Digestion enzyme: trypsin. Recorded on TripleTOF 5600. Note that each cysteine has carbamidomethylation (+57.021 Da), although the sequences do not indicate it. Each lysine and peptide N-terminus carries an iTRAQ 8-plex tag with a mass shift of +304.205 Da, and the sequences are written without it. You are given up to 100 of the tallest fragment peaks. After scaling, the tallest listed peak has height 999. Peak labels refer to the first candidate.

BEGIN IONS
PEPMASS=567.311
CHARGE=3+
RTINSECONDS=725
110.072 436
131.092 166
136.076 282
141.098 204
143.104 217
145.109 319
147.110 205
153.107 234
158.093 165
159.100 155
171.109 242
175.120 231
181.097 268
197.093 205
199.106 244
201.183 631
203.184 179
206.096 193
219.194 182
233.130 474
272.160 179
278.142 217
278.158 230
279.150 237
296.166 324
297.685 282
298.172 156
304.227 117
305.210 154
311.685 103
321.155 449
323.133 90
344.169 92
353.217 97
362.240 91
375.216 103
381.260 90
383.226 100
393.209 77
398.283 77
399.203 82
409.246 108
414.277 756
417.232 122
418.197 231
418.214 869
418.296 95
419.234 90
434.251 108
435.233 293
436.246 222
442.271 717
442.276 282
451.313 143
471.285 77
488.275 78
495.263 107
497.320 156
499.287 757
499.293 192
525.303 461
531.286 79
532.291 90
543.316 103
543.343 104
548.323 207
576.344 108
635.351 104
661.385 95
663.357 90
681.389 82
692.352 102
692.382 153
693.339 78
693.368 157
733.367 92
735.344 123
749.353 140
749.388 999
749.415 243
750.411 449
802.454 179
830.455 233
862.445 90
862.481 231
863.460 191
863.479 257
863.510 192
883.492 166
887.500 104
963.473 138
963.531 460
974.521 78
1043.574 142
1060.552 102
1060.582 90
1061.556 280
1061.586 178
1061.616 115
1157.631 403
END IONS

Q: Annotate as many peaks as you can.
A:
175.120  y1
435.233  y3
548.323  y4
635.351  y5
692.382  y6
749.388  y7
862.481  y8
963.531  y9
1060.582  y10
1157.631  y11
442.271  b1
543.316  b2
272.160  b2^2+
158.093  y1-17
321.155  y2-17
418.214  y3-17
531.286  y4-17
525.303  b2-18
311.685  b3-18^2+
414.277  a1
409.246  int. PPTI
110.072  imm. H
136.076  imm. Y

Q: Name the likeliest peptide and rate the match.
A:
* HTPPTIGGSLPYR [very high, 99%]

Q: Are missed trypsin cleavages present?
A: No missed cleavages.

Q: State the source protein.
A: Thyroid hormone responsive protein (Abi2, O35823), residues 222 to 234.

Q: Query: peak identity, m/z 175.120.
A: Peak at m/z 175.120, assigned y1: the last residue (R), charge 1+.

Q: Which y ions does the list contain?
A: y1, y3, y4, y5, y6, y7, y8, y9, y10 and y11.